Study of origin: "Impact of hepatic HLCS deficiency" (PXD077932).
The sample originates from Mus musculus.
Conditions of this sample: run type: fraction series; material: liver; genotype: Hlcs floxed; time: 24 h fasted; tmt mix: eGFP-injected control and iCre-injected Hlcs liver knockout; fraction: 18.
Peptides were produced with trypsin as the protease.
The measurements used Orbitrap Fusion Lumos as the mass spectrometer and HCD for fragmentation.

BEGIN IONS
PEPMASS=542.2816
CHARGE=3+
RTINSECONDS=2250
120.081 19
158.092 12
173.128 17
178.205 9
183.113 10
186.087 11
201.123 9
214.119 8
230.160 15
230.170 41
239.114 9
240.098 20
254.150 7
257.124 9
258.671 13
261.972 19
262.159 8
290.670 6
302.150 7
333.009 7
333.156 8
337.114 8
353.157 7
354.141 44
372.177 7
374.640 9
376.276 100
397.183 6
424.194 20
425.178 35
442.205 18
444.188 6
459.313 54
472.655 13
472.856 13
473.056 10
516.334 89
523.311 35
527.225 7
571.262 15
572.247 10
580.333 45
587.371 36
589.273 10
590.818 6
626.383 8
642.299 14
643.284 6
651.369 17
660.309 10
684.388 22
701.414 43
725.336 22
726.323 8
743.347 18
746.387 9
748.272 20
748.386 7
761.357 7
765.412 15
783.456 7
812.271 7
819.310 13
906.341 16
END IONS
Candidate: QQNAFATVNAGM(+15.99)K(+229.16) [secure, 99%]
Formula: C66[13C]4H114N19[15N]O22S; Calculated mass: 1623.8242 Da; Intensity explained: 77%; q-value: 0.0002; Protein match: Aldehyde oxidase 3 (Aox3, G3X982); Observed mass: 1623.823 Da
Peak identities: Imm-F (120.08) | internal NA-CO (158.09) | internal TV-CO (173.13) | internal TV-H2O (183.11) | internal NA (186.09) | internal TV (201.12) | internal VN (214.12) | y2-CH4SO++ (230.16) | tag ion (230.17) | b2-H2O (239.11) | b2-NH3 (240.10) | b2 (257.12) | y3-CH4SO++ (258.67) | y2++ (262.16) | y3++ (290.67) | internal NAF (333.16) | b3-H2O (353.16) | b3-NH3 (354.14) | y1 (376.28) | b4-H2O (424.19) | b4-NH3 (425.18) | b4 (442.21) | y2-CH4SO (459.31) | y3-CH4SO (516.33) | y2 (523.31) | b5-H2O (571.26) | b5-NH3 (572.25) | y3 (580.33) | y4-CH4SO (587.37) | b5 (589.27) | b6-H2O (642.30) | b6-NH3 (643.28) | y4 (651.37) | b6 (660.31) | y5-CH4SO (701.41) | b7-H2O (743.35) | y5-NH3 (748.39) | b7 (761.36) | y5 (765.41)